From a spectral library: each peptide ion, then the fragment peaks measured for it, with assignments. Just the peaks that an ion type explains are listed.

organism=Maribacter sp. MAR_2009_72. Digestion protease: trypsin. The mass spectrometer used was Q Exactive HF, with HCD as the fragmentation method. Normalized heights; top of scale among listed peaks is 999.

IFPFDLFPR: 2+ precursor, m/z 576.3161
(86.097, 999) <L/I immonium>
(120.081, 499) <F immonium>
(175.119, 76) <y1>
(201.122, 63) <int DL-CO>
(217.134, 240) <int FP-CO>
(229.118, 34) <int DL>
(233.165, 333) <a2>
(245.128, 82) <int FP>
(261.159, 99) <b2>
(272.171, 56) <y2>
(360.153, 95) <int PFD>
(419.238, 58) <y3>
(446.240, 329) <y7²⁺>
(532.329, 224) <y4>
(647.352, 302) <y5>
(794.422, 274) <y6>
(891.471, 480) <y7>
Est. probability: 99%

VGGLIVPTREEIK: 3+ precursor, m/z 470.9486
(129.102, 342) <a2>
(130.085, 145) <y1-NH3>
(147.113, 215) <y1>
(157.097, 167) <b2>
(214.118, 123) <b3>
(228.134, 342) <int GGL>
(260.198, 169) <y2>
(284.197, 133) <int GLI>
(299.209, 139) <a4>
(327.202, 98) <b4>
(341.217, 275) <int GGLI>
(436.742, 238) <y7²⁺>
(486.280, 124) <y8²⁺>
(656.382, 243) <y12²⁺>
(872.482, 999) <y7>
(971.556, 311) <y8>
(1084.637, 111) <y9>
Est. probability: 99%

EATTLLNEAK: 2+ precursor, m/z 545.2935
(84.081, 469) <K-NH3 immonium>
(86.097, 952) <L/I immonium>
(102.055, 206) <a1>
(129.102, 780) <y1-H2O>
(147.112, 316) <y1>
(173.092, 689) <a2>
(183.076, 221) <b2-H2O>
(201.087, 243) <b2>
(218.149, 339) <y2>
(284.123, 177) <b3-H2O>
(461.235, 441) <y4>
(574.327, 999) <y5>
(687.405, 565) <y6>
(788.448, 276) <y7>
(889.493, 250) <y8>
Est. probability: 99%

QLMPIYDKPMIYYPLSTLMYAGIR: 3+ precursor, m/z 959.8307
(211.144, 155) <int PI>
(214.155, 275) <a2>
(224.139, 137) <b2-H2O>
(225.123, 67) <b2-NH3>
(229.100, 61) <int MP>
(242.150, 360) <b2>
(342.185, 90) <int LMP>
(355.180, 93) <b3-H2O>
(373.191, 313) <b3>
(416.262, 53) <y4>
(489.235, 139) <int PIYD>
(505.249, 52) <int MPIY>
(579.326, 109) <y5>
(611.337, 77) <y11²⁺>
(617.330, 135) <int PIYDK>
(710.366, 192) <y6>
(823.451, 121) <y7>
(924.498, 158) <y8>
(1011.529, 378) <y9>
(1124.614, 148) <y10>
(1221.667, 999) <y11>
(1253.153, 81) <y21²⁺>
(1253.650, 164) <y21²⁺ M+1>
(1384.732, 199) <y12>
(1547.797, 174) <y13>
(1888.988, 258) <y16>
Est. probability: 99%

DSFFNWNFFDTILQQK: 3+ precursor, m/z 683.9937
(147.113, 289) <y1>
(159.091, 346) <W immonium>
(175.072, 277) <a2>
(187.144, 324) <int TI-CO>
(199.180, 378) <int IL-CO>
(215.139, 245) <int TI>
(227.175, 262) <int IL>
(242.150, 271) <int LQ>
(258.145, 282) <y2-NH3>
(262.118, 242) <int FN>
(275.172, 332) <y2>
(301.129, 345) <int NW>
(332.125, 575) <b3-H2O>
(350.135, 245) <b3>
(385.220, 325) <y3-H2O>
(386.204, 458) <y3-NH3>
(403.230, 278) <y3>
(516.315, 996) <y4>
(629.396, 370) <y5>
(730.449, 438) <y6>
(827.456, 240) <y7-H2O>
(845.470, 999) <y7>
(992.543, 525) <y8>
Est. probability: 99%